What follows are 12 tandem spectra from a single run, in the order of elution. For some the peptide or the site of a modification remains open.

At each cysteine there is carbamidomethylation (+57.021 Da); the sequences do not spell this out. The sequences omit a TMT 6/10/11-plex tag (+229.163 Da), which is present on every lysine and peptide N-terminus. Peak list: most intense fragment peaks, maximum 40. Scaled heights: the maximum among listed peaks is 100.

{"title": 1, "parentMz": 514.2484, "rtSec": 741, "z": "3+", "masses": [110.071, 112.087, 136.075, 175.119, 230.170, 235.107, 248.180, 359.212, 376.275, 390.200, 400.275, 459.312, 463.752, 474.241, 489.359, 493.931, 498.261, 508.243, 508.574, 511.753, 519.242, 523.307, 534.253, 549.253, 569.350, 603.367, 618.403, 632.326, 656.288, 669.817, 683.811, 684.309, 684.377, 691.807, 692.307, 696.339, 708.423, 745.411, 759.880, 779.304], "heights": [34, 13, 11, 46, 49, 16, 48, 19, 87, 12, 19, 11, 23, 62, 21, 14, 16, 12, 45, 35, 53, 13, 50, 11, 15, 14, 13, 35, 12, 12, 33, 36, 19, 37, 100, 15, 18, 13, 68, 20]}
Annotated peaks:
mz,ion
175.119,y1 +R
474.241,y4 +QGN
511.753,y9++
390.200,b1 +C
519.242,b2 +E
632.326,b3 +I
745.411,b4 +I
779.304,y7-NH3
508.243,parent-H2O+++
508.574,parent-NH3+++
112.087,immonium R-NH3
230.170,cleaved tag
Interpretation: CEIIANDQGNR with a sodium ion in place of a proton (+21.982 Da); the site is not settled [90%]

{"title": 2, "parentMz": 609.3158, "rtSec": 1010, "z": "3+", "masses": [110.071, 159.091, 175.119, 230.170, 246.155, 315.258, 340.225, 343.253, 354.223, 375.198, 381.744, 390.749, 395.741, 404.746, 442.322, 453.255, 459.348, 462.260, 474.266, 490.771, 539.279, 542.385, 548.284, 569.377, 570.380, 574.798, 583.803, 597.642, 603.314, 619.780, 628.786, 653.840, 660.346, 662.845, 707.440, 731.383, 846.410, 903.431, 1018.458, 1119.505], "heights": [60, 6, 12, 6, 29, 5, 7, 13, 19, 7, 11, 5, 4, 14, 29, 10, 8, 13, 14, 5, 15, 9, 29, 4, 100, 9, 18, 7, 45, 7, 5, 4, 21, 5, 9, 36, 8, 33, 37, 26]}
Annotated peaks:
mz,ion
175.119,y1 +R
246.155,y2 +A
375.198,y3 +E
474.266,y4 +V
660.346,y5 +W
731.383,y6 +A
846.410,y7 +D
903.431,y8 +G
1018.458,y9 +N[Deamidated]
1119.505,y10 +T
628.786,y11++ +H
343.253,b1 +I
442.322,b2 +V
570.380,b3 +Q
707.440,b4 +H
354.223,b4++
404.746,b5++ +T
462.260,b6++ +N[Deamidated]
490.771,b7++ +G
548.284,b8++ +D
583.803,b9++ +A
619.780,y11-H2O++
395.741,b5-H2O++
453.255,b6-H2O++
539.279,b8-H2O++
574.798,b9-H2O++
315.258,a1
542.385,a3
603.314,parent-H2O+++
110.071,immonium H
159.091,immonium W
230.170,cleaved tag
Interpretation: IVQHTN[Deamidated]GDAWVEAR [99%]

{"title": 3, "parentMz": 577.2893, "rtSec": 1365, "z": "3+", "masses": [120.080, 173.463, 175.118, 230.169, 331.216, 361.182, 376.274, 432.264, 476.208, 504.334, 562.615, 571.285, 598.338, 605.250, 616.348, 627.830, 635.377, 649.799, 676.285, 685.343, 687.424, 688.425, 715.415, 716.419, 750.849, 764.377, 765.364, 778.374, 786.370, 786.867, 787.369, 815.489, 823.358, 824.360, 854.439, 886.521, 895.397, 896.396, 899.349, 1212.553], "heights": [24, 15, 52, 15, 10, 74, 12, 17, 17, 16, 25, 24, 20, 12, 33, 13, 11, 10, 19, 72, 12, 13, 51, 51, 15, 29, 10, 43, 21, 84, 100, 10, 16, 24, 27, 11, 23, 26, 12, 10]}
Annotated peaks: nothing assigned
Interpretation: no reliable match

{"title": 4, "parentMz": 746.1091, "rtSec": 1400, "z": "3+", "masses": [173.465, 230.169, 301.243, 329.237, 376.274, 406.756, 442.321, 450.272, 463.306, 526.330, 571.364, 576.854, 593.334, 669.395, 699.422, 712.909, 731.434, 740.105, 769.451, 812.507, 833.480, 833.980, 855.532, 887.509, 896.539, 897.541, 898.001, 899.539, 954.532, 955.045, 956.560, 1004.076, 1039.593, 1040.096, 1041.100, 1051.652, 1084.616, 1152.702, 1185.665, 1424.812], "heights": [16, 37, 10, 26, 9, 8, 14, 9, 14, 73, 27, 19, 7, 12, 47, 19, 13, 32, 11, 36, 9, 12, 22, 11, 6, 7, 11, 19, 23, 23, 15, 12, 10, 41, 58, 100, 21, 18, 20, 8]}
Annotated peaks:
mz,ion
329.237,b1 +V
442.321,b2 +L
571.364,b3 +E
699.422,b4 +Q
812.507,b5 +L
899.539,b6 +S
956.560,b7 +G
1084.616,b8 +Q
1185.665,b9 +T
301.243,a1
230.169,cleaved tag
Interpretation: VLEQLSGQTPVYSKAR with an M+2 precursor [90%]

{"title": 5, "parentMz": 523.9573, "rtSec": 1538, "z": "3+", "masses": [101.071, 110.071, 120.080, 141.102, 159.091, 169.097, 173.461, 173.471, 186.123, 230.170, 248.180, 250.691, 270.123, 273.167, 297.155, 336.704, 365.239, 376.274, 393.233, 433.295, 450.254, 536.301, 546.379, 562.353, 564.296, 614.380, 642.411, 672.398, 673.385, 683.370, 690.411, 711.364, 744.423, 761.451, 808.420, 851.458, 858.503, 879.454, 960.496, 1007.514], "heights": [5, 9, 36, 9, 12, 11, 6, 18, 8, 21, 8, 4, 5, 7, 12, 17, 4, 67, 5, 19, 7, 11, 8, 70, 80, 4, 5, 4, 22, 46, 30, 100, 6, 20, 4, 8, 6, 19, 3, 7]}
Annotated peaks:
mz,ion
376.274,y1 +K
562.353,y2 +W
690.411,y3 +Q
761.451,y4 +A
858.503,y5 +P
393.233,b1 +Y
450.254,b2 +G
564.296,b3 +N
711.364,b4 +F
808.420,b5 +P
879.454,b6 +A
1007.514,b7 +Q
273.167,y2-NH3++
672.398,y3-H2O
673.385,y3-NH3
744.423,y4-NH3
365.239,a1
536.301,a3
683.370,a4
851.458,a6
141.102,int(PA-CO)
169.097,int(PA)
297.155,int(PAQ)
101.071,immonium Q
120.080,immonium F
159.091,immonium W
230.170,cleaved tag
Interpretation: YGNFPAQWK with an M+1 precursor [99%]

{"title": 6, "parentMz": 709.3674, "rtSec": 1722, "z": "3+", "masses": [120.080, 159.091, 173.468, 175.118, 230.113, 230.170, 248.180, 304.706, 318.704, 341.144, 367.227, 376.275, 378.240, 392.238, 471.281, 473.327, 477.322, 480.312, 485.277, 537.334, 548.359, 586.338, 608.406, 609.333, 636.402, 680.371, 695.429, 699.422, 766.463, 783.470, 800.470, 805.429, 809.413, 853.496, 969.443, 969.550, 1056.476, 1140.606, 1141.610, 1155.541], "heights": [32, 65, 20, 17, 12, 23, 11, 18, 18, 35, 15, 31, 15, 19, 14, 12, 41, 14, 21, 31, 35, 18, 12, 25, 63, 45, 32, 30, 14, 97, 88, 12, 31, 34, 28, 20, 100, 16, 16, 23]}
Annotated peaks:
mz,ion
175.118,y1 +R
609.333,y5
680.371,y6 +A
809.413,y7 +E
969.443,y8 +C
1056.476,y9 +S
1155.541,y10 +V
367.227,b1 +H
480.312,b2 +L
537.334,b3 +G
636.402,b4 +V
318.704,b4++
783.470,b5 +F
392.238,b5++
969.550,b6 +W
485.277,b6++
608.406,a4
230.113,int(AGT)
120.080,immonium F
159.091,immonium W
230.170,cleaved tag
Interpretation: HLGVFWVSCEAGTYIR with an M+2 precursor [99%]

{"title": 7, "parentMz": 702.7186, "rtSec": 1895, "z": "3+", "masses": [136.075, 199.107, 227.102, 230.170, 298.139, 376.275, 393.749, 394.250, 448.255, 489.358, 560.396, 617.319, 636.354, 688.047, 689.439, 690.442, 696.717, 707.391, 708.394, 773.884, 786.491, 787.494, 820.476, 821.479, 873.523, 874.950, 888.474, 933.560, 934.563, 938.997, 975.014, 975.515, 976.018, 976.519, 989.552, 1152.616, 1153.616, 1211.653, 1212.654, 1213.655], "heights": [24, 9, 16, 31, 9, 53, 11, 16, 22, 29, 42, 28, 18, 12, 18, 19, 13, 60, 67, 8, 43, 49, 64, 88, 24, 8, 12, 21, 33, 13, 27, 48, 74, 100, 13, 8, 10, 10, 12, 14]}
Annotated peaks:
mz,ion
376.275,y1 +K
489.358,y2 +L
560.396,y3 +A
689.439,y4 +E
786.491,y5 +P
393.749,y5++
873.523,y6 +S
888.474,y14++
636.354,b4
707.391,b5 +A
820.476,b6 +L
933.560,b7 +I
696.717,parent-H2O+++
298.139,int(PEA)
136.075,immonium Y
230.170,cleaved tag
Interpretation: TTGFALIYDSPEALK, carrying a sodium ion in place of a proton (+21.982 Da) at an undetermined site [90%]

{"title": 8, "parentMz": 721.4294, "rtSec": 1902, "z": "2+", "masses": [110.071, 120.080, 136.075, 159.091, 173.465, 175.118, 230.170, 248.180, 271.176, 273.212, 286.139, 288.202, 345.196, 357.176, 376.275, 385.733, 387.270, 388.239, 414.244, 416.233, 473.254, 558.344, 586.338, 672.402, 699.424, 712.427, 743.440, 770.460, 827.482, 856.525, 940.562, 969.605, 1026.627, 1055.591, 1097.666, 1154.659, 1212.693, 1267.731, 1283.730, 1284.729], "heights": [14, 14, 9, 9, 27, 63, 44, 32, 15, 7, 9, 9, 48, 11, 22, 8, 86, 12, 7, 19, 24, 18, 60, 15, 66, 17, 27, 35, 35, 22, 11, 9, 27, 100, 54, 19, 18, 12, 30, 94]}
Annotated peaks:
mz,ion
175.118,y1 +R
288.202,y2 +L
387.270,y3 +V
672.402,y6 +GLN[Deamidated]
743.440,y7 +A
856.525,y8 +I
969.605,y9 +L
1026.627,y10 +G
1097.666,y11 +A
345.196,b1 +D
416.233,b2 +A
473.254,b3 +G
586.338,b4 +L
699.424,b5 +I
770.460,b6 +A
827.482,b7 +G
940.562,b8 +L
1055.591,b9 +N[Deamidated]
1154.659,b10 +V
271.176,y2-NH3
388.239,a2
558.344,a4
712.427,parent-H2O++
286.139,int(GLN[Deamidated])
357.176,int(AGLN[Deamidated])
230.170,cleaved tag
Interpretation: DAGLIAGLN[Deamidated]VLR [99%]

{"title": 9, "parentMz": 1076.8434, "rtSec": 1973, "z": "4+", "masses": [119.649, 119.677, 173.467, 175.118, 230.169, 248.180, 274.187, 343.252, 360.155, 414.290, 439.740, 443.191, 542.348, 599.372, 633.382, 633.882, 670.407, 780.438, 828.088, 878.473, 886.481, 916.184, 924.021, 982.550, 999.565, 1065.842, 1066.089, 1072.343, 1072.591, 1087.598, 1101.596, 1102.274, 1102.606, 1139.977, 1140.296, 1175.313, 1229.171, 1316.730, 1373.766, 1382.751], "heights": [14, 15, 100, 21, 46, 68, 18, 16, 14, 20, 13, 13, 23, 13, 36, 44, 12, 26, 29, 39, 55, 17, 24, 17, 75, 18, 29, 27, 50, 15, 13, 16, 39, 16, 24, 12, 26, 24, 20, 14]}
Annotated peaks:
mz,ion
175.118,y1 +R
780.438,y6
633.382,y8++ +QK
924.021,y13++
1066.089,y16++ +IGN
230.169,cleaved tag
633.882,y8++ M+1
Interpretation: ARLAQGATDLPFDTVISANIGNPQQLDQKPITFFR with an M+3 precursor [55%]

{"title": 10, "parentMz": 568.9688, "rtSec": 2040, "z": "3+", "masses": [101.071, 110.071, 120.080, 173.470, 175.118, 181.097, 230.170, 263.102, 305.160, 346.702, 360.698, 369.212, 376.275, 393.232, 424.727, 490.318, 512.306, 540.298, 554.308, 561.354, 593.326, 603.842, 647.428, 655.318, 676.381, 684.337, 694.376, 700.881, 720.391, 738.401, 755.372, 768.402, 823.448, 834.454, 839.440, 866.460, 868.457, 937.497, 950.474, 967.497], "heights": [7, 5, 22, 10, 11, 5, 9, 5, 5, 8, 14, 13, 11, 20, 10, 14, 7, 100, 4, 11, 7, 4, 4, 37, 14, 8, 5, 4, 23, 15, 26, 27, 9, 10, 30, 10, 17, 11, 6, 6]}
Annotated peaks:
mz,ion
175.118,y1 +R
655.318,y5
768.402,y6 +L
839.440,y7 +A
967.497,y8 +Q
393.232,b1 +Y
540.298,b2 +F
738.401,b4 +PT
866.460,b5 +Q
937.497,b6 +A
305.160,y2-NH3
950.474,y8-NH3
720.391,b4-H2O
512.306,a2
263.102,int(N[Deamidated]F)
101.071,immonium Q
120.080,immonium F
230.170,cleaved tag
Interpretation: YFPTQALN[Deamidated]FAFR [80%]

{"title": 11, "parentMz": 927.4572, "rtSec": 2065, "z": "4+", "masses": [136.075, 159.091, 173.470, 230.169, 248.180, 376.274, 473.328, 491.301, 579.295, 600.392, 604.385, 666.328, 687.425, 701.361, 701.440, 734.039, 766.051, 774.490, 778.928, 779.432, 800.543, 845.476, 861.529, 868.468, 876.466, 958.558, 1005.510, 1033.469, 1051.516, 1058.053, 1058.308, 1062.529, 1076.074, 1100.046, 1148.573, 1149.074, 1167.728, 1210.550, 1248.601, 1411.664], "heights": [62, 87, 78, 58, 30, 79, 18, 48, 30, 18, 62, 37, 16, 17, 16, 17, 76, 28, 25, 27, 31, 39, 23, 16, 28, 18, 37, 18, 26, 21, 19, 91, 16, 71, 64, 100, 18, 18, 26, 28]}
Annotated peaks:
mz,ion
376.274,y1 +K
491.301,y2 +D
604.385,y3 +L
774.490,y5 +GI
861.529,y6 +S
1051.516,y17++
1100.046,y18++ +P
1148.573,y19++ +P
766.051,y19+++
579.295,b3 +SFD
666.328,b4 +S
876.466,b6 +PL
1005.510,b7 +E
1062.529,b8 +G
1248.601,b9 +W
1411.664,b10 +Y
136.075,immonium Y
159.091,immonium W
230.169,cleaved tag
1149.074,y19++ M+1
Interpretation: SFDSPLEGWYPPGHGDVFESLYNSGILDK with a sodium ion in place of a proton (+21.982 Da) (unlocalised) [90%]

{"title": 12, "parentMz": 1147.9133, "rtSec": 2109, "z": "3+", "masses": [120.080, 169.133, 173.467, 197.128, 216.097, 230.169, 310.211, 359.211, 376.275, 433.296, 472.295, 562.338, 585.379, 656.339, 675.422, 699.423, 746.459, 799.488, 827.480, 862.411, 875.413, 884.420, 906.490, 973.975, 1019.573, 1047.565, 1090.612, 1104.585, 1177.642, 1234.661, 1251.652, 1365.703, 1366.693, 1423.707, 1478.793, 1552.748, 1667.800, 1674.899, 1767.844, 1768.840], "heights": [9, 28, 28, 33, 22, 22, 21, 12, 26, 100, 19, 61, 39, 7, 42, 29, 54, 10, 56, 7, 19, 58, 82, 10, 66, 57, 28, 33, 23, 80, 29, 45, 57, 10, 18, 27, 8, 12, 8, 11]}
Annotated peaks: nothing assigned
Interpretation: unknown

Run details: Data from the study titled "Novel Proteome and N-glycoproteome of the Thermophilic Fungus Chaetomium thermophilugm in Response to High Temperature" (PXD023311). The sample was obtained from Thermochaetoides thermophila. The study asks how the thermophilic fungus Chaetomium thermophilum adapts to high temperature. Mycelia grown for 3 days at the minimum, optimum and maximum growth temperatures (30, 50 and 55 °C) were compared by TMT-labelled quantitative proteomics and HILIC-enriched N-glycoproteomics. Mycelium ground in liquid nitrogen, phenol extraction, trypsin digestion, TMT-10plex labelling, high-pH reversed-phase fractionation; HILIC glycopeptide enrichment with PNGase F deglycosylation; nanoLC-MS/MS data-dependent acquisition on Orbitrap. Conditions of this sample: strain: CGMCC 3.17990; material: mycelium; medium: CCM medium; time: 3 days growth; temperature: 30, 50 and 55 °C mixed in one TMT set; fraction: 7. The digest was prepared with trypsin. Instrument: Q Exactive Plus, HCD.